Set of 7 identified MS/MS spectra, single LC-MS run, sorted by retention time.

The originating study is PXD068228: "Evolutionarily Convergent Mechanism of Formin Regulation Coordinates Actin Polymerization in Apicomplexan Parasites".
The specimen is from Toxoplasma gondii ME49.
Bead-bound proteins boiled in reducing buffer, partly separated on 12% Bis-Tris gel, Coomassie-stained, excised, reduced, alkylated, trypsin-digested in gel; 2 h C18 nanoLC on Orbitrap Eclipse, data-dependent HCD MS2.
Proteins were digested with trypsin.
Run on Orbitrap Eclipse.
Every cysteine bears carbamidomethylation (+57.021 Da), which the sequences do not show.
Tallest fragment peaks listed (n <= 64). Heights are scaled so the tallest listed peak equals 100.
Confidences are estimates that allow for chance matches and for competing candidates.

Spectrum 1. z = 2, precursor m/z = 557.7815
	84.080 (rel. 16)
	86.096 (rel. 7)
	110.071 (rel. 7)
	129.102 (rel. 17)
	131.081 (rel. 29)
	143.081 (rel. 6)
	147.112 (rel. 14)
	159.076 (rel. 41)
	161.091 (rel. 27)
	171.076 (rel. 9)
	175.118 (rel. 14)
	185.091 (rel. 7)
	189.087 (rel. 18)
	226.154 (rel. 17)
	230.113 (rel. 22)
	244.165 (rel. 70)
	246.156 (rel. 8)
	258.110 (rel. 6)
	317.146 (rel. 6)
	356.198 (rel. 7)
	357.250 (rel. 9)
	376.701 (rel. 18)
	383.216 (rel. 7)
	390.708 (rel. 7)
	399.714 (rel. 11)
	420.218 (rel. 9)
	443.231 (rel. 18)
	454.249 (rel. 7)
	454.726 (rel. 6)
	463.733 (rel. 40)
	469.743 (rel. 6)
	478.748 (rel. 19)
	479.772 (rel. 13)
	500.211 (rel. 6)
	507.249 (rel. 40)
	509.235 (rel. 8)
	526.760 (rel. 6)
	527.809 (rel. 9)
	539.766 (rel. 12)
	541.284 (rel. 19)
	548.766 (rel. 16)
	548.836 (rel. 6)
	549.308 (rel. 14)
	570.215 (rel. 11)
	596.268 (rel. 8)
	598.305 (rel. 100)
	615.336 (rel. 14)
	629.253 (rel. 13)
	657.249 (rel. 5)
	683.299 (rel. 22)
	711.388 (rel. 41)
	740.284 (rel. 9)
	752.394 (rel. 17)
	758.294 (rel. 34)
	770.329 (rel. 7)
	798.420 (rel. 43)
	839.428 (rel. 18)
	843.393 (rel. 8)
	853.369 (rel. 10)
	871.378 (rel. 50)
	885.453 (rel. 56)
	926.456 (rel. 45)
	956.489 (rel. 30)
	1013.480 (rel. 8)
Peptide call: SAASSLGSAHAR (near certain)
Precursor mass error: -3.8 ppm
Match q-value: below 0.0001
Organism: Toxoplasma gondii
Residues whose order the peaks leave open: S1-A2
Peak labels: y6 598.305 | y9 885.453 | y8 798.420 | b2 159.076 | y7 711.388 | y10 956.489 | a2 131.081 | b3 230.113 | y10^2+ 478.748 | y5 541.284 | y9^2+ 443.231 | y1 175.118 | y8^2+ 399.714 | y2 246.156 | y4 454.249 | imm(H) 110.071 | imm(L/I) 86.096 | y7^2+ 356.198 | y3 383.216 | y8-18^2+ 390.708 | AA internal 143.081 | y10-18^2+ 469.743 | b4 317.146
Likely interfering peptide: TSSSHEELPK (2+), giving y1 147.112 | b2 189.087 | y2 244.165 | y3 357.250 | b5 500.211 | y5 615.336 | b6 629.253 | y6 752.394 | b7 758.294 | y7 839.428 | b8 871.378 | y8 926.456

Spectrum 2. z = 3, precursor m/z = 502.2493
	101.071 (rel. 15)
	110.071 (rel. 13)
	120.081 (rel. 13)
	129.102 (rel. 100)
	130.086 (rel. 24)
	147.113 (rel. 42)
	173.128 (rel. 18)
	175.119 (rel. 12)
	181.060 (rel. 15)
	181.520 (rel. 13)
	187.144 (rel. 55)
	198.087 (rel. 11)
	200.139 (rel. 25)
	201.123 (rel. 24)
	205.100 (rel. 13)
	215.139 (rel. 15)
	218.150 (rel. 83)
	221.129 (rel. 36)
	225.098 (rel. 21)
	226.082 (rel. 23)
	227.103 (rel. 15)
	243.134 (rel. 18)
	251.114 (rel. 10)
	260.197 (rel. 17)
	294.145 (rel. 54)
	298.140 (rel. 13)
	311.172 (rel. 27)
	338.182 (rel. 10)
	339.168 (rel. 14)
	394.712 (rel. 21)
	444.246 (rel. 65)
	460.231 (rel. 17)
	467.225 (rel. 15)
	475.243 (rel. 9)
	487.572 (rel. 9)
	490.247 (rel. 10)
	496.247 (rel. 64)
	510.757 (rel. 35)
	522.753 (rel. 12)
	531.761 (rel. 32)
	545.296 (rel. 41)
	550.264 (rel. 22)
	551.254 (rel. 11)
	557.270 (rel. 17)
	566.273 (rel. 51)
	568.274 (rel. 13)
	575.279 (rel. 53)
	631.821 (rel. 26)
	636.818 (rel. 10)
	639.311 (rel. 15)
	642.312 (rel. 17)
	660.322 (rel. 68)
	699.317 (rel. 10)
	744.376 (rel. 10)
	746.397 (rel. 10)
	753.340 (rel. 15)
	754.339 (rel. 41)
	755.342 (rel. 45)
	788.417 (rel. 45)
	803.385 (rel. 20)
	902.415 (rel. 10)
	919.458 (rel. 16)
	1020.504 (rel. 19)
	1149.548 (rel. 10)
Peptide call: QNIETMKDTPEAK (near certain)
Precursor mass error: +1.4 ppm
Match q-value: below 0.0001
Organism: Toxoplasma gondii
Residues whose order the peaks leave open: Q1-N2, P10-E11
Peak labels: y1-18 129.102 | y2 218.150 | y6 660.322 | y4 444.246 | precursor-18^3+ 496.247 | y10^2+ 575.279 | y10-18^2+ 566.273 | y7 788.417 | y1 147.113 | y5 545.296 | y9^2+ 510.757 | y11^2+ 631.821 | y2-18 200.139 | y1-17 130.086 | y2-17 201.123 | b2-17 226.082 | y7^2+ 394.712 | b2-18 225.098 | y9 1020.504 | IE internal 243.134 | y8^2+ 460.231 | y6-18 642.312 | y8 919.458 | a1 101.071 | b4-18 467.225 | PE internal 227.103 | IE-28 internal 215.139 | b3-17 339.168 | PEA internal 298.140 | b5-18 568.274 | b3-18 338.182 | b6-18 699.317 | y10 1149.548

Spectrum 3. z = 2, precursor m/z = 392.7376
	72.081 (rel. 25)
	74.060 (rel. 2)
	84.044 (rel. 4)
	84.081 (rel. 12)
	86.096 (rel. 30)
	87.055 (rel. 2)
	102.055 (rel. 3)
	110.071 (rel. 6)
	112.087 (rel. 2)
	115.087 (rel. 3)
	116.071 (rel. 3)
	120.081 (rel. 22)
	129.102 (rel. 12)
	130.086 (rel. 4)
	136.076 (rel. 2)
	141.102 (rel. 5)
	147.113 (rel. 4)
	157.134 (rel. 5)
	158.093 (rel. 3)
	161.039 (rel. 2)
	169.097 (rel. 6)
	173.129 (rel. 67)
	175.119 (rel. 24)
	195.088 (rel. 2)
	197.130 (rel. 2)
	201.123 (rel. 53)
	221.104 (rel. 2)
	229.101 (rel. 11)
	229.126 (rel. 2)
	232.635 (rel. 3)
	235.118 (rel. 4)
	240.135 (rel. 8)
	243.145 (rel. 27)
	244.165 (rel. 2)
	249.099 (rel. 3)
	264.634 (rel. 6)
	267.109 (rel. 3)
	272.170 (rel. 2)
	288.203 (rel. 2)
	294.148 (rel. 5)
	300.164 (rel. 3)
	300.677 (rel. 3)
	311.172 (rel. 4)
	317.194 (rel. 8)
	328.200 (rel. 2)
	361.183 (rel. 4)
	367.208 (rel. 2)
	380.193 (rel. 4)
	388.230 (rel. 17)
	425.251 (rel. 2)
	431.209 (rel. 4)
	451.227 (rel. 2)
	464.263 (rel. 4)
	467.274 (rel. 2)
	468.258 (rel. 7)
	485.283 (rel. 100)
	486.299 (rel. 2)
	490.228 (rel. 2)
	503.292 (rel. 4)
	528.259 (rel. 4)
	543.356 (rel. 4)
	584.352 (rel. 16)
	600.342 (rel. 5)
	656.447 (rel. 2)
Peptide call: SLVPAAAR (near certain)
Precursor mass error: +0.5 ppm
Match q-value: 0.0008
Organism: Toxoplasma gondii
Residues whose order the peaks leave open: S1-L2
Peak labels: y5 485.283 | a2 173.129 | b2 201.123 | imm(L/I) 86.096 | y5^2+ 243.145 | imm(V) 72.081 | y1 175.119 | y4 388.230 | y6 584.352 | PAA internal 240.135 | y3 317.194 | y5-17 468.258 | PA internal 169.097 | PA-28 internal 141.102 | PAAA internal 311.172 | y1-17 158.093 | y3-17 300.164 | imm(R-17) 112.087 | VP internal 197.130
Likely interfering peptide: EHLAFSEADR (3+), giving b2 267.109 | y3 361.183 | b3 380.193 | b4 451.227 | y4 490.228

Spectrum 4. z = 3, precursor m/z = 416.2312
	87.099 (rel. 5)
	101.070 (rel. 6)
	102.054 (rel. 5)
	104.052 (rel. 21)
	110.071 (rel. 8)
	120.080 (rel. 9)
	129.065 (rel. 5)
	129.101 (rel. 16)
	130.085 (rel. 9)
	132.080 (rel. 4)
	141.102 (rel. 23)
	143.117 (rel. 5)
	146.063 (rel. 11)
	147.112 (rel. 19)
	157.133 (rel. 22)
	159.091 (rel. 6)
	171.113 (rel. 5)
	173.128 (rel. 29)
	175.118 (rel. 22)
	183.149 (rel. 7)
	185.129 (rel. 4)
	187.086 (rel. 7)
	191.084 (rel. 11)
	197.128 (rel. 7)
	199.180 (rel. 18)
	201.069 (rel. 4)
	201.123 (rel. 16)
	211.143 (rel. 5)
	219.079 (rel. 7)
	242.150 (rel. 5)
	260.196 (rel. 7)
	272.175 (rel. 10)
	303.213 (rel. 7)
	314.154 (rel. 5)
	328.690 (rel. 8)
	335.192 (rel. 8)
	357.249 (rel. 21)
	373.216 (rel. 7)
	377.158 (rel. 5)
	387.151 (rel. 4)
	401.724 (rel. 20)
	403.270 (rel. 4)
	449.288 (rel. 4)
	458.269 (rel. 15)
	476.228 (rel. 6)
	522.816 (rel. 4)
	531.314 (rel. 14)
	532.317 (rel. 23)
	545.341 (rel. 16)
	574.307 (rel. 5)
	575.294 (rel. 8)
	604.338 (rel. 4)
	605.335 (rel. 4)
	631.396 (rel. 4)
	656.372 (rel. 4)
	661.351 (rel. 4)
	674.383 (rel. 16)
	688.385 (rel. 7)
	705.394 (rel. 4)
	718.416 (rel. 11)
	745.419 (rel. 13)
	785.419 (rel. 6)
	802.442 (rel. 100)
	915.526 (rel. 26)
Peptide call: MSLIGAEEIKR (near certain)
Precursor mass error: -2.7 ppm
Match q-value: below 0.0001
Organism: Toxoplasma gondii
Residues whose order the peaks leave open: M1-S2, E8-I9
Peak labels: y7 802.442 | SL-28 internal 173.128 | y8 915.526 | y1 175.118 | imm(M) 104.052 | y7^2+ 401.724 | y5 674.383 | y4 545.341 | SL internal 201.123 | y8^2+ 458.269 | y6 745.419 | a2 191.084 | y5-18^2+ 328.690 | y2 303.213 | b2 219.079 | y6^2+ 373.216 | y7-17 785.419 | GA-28 internal 101.070 | IG internal 171.113 | b3-18 314.154 | IG-28 internal 143.117 | imm(E) 102.054 | GA internal 129.065 | IGA internal 242.150 | GAEE internal 387.151 | y5-18 656.372 | b2-18 201.069

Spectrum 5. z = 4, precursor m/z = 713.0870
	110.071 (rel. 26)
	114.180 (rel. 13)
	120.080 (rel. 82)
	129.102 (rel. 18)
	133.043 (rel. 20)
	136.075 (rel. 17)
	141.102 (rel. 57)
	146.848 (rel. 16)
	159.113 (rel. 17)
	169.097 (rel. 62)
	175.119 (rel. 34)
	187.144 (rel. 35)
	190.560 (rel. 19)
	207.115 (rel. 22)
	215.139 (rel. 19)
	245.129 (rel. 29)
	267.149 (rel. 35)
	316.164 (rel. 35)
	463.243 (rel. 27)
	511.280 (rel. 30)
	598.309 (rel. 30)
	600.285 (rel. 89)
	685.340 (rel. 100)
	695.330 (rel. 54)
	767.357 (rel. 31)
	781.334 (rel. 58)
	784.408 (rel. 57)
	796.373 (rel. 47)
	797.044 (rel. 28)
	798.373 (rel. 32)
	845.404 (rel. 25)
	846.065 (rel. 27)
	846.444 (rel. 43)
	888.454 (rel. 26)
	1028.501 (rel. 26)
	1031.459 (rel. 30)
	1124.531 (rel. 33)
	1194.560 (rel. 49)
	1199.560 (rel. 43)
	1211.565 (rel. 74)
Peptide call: APFFSGSTGTSLTHASTPASCVSSHAGAR (very likely)
Precursor mass error: -0.3 ppm
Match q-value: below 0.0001
Organism: Toxoplasma gondii
Residues whose order the peaks leave open: G6-T13, H14-T17, P18-A19, S20-C21, H25-A28
Peak labels: y7 685.340 | y12^2+ 600.285 | imm(F) 120.080 | b2 169.097 | y8 784.408 | a2 141.102 | y28^4+ 695.330 | y25^3+ 796.373 | y12 1199.560 | b3 316.164 | LT-28 internal 187.144 | y1 175.119 | y16^2+ 798.373 | y24^3+ 767.357 | y10 1031.459 | y6 598.309 | y5 511.280 | PF internal 245.129 | b4 463.243 | imm(H) 110.071 | y26^3+ 845.404 | imm(C(cam)) 133.043 | LT internal 215.139

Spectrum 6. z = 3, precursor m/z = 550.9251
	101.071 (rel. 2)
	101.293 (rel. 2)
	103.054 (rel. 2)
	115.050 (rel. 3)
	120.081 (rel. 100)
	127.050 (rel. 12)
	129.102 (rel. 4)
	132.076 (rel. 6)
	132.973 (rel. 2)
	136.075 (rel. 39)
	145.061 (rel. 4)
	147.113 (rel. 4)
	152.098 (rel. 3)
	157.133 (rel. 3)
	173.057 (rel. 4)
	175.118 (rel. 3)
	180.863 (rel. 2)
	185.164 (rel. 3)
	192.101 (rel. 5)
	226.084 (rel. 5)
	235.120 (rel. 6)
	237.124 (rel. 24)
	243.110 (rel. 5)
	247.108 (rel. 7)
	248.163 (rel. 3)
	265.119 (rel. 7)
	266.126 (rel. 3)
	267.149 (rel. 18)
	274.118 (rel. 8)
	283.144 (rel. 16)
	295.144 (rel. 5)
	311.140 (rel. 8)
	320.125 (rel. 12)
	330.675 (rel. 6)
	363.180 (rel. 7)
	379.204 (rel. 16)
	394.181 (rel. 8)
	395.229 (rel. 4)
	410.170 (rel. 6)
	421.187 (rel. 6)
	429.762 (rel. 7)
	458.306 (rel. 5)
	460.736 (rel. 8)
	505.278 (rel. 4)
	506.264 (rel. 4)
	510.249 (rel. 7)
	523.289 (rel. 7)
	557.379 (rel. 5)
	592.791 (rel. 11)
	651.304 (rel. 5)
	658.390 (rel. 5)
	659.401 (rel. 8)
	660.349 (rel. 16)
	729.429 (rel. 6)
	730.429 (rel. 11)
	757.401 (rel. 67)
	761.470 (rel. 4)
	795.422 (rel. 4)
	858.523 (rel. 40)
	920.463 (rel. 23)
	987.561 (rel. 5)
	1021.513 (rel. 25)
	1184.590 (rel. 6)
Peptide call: GDFFYTYPHQFTK (near certain)
Precursor mass error: +1.2 ppm
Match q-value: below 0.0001
Organism: Toxoplasma gondii
Residues whose order the peaks leave open: G1-D2
Peak labels: imm(F) 120.081 | y6 757.401 | imm(Y) 136.075 | y8 1021.513 | YT-28 internal 237.124 | y7 920.463 | FF-28 internal 267.149 | y6^2+ 379.204 | y5 660.349 | FY-28 internal 283.144 | b3 320.125 | y9^2+ 592.791 | y7^2+ 460.736 | FY internal 311.140 | y4 523.289 | YT-18 internal 247.108 | YT internal 265.119 | PHQ internal 363.180 | PHQF internal 510.249 | DFF internal 410.170 | y5^2+ 330.675 | PH internal 235.120 | FF internal 295.144 | a2 145.061 | y3 395.229 | y1-18 129.102 | y4-17 506.264 | y1 147.113 | b2 173.057 | y4-18 505.278 | HQ internal 266.126 | y2 248.163 | imm(Q) 101.071

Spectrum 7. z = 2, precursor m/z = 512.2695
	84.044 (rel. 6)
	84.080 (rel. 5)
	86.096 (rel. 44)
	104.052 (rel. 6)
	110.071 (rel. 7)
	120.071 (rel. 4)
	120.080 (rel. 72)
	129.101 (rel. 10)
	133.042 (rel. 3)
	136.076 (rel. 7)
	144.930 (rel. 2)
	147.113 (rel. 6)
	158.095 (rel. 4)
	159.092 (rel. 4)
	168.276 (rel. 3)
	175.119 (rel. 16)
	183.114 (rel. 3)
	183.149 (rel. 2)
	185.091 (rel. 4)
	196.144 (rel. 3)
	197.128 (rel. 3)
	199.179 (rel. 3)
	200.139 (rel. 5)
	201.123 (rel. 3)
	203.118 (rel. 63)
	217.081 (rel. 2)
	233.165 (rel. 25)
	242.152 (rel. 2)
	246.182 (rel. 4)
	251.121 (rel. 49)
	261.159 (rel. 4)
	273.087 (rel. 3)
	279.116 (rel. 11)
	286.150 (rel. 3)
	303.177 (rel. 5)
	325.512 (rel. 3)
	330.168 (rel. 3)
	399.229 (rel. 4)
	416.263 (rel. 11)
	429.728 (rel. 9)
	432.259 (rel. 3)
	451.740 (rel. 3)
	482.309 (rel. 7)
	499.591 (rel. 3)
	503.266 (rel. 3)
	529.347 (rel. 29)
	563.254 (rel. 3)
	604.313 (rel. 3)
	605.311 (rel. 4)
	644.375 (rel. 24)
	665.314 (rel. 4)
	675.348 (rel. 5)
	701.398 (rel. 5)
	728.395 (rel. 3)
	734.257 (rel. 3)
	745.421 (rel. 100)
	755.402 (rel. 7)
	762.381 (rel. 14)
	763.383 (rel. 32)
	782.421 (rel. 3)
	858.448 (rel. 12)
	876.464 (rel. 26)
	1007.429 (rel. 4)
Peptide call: FMTDLLQR (near certain)
Precursor mass error: +2.5 ppm
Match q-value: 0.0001
Organism: Toxoplasma gondii
Residues whose order the peaks leave open: none
Peak labels: y6 745.421 | imm(F) 120.080 | a2 251.121 | imm(L/I) 86.096 | y4 529.347 | y7 876.464 | y5 644.375 | y1 175.119 | y7-18 858.448 | y3 416.263 | b2 279.116 | y7-18^2+ 429.728 | imm(M) 104.052 | imm(Q-17) 84.044 | y2 303.177 | y1-17 158.095 | y6-17 728.395 | precursor-18^2+ 503.266 | TDL internal 330.168 | y2-17 286.150 | LQ internal 242.152 | TD internal 217.081